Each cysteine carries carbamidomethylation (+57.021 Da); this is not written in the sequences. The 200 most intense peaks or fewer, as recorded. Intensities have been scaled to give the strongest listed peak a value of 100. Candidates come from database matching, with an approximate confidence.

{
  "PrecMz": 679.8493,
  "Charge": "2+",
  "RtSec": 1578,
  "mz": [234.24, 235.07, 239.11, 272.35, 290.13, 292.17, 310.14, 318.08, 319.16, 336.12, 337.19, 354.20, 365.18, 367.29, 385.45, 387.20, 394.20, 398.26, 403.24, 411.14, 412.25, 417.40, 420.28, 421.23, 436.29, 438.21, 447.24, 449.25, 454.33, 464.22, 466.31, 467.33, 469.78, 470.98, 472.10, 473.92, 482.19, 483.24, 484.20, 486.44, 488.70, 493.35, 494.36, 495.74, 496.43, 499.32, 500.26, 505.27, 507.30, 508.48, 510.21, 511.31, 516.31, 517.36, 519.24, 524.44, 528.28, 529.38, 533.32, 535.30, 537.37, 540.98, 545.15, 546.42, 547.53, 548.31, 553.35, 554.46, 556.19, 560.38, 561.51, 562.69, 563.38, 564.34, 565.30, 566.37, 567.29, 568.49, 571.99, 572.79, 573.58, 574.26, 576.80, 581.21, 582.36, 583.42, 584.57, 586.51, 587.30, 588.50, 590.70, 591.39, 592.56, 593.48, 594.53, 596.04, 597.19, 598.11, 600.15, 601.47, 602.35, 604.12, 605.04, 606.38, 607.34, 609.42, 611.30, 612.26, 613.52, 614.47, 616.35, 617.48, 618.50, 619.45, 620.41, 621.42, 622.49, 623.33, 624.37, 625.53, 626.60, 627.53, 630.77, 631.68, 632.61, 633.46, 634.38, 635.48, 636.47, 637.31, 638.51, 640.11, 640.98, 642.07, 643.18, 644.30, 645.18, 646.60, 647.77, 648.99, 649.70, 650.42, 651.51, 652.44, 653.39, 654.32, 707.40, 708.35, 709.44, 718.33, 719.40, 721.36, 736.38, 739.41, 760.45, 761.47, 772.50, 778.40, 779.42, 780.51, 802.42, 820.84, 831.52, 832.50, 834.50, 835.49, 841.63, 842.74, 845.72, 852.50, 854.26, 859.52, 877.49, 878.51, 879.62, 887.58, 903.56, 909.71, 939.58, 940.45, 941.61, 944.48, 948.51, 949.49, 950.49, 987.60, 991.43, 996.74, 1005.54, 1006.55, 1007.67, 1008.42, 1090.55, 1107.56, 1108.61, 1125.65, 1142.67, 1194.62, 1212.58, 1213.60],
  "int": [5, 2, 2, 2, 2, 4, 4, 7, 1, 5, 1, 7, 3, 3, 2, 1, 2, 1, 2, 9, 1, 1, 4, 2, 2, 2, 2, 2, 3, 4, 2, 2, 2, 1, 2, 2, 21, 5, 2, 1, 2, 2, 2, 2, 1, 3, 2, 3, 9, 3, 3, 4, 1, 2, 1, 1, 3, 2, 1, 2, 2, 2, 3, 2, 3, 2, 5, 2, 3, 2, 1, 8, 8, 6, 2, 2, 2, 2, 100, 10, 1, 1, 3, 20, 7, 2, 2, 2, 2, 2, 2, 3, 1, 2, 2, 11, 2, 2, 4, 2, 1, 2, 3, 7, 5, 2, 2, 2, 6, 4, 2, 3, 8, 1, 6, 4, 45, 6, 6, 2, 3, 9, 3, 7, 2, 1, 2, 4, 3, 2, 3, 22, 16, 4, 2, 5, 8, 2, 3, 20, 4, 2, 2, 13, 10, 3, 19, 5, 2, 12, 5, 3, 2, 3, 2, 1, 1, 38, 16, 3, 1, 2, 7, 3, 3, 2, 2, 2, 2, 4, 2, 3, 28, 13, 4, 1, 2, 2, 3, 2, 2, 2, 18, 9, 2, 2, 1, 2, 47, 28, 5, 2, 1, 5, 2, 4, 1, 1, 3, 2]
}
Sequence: DTHGAVASLSSVSK
Confidence in the match: confident
Modifications: none
Elemental formula: C56H95N17O22
Share of listed intensity explained: 50%
Bonds covered: 11 of 13
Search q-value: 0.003
Identified fragments: y4 (420.28); y5 (507.30); y6 (620.41); y7 (707.40); y8 (778.40); y9 (877.49); y10 (948.51); y11 (1005.54); y12++ (571.99); y13++ (622.49); b4 (411.14); b5 (482.19); b6 (581.21); b7 (652.44); b8 (739.41); b9 (852.50); b13 (1212.58); y9-H2O (859.52); b3-H2O (336.12); b5-H2O (464.22); b7-H2O (634.38); b8-H2O (721.36); b9-H2O (834.50); b12-H2O (1107.56); a6 (553.35); b4 isotope (412.25); b5 isotope (483.24); y5 isotope (508.48); b6 isotope (582.36); y7 isotope (708.35); y8 isotope (779.42); b9-H2O isotope (835.49); y9 isotope (878.51); y10 isotope (949.49); y11 isotope (1006.55); b12-H2O isotope (1108.61); b13 isotope (1213.60)

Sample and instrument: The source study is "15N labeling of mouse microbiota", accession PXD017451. Recorded for this sample: organism: Mus musculus gut microbiota; material: stool; treatment: 15N-labelled diet; mixture: labelled sample plus unlabelled day 0 reference. The digest was prepared with trypsin. Acquisition details: instrument LTQ Orbitrap Elite, fragmentation CID. Expect fragment mass errors of up to 0.5 m/z.